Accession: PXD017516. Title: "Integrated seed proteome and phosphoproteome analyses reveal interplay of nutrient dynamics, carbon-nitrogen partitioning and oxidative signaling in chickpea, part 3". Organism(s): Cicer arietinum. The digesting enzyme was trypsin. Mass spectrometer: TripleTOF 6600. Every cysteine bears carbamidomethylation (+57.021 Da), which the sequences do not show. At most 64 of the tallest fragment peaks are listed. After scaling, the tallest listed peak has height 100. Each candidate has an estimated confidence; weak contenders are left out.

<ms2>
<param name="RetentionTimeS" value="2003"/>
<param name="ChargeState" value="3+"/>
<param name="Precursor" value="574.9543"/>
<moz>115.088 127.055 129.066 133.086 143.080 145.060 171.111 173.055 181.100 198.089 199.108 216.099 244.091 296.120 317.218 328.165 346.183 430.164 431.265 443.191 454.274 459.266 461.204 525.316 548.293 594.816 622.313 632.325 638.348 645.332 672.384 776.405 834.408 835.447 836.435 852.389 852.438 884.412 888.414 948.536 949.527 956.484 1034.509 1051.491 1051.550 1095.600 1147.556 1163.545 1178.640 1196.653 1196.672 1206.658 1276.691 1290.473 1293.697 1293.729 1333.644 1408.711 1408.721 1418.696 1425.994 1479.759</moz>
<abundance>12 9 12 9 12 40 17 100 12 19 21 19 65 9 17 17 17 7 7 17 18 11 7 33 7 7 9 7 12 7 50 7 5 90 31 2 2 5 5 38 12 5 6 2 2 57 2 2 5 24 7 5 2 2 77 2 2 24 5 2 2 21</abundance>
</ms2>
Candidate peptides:
1. DGAADPTFIYFAHGLK (prob. 99%)
Elemental formula: C81H115N19O23
Calculated mass: 1721.8413 Da
Precursor error: -0.1 ppm
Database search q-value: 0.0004
Neutral mass: 1721.841 Da
Identified fragments:
115.088	internal AA-CO
129.066	internal GA
143.080	internal AA
145.060	a(2)
173.055	b(2)
199.108	internal PT
216.099	a(3)
244.091	b(3)
317.218	y(3)
430.164	b(5)
454.274	y(4)
461.204	internal DPTF
525.316	y(5)
548.293	y(9) 2+
638.348	y(11)-H2O 2+
672.384	y(6)
835.447	y(7)
888.414	b(9)
948.536	y(8)
1051.491	b(10)
1095.600	y(9)
1178.640	y(10)-H2O
1196.653	y(10)
1276.691	y(11)-NH3
1293.697	y(11)
1408.721	y(12)
1479.759	y(13)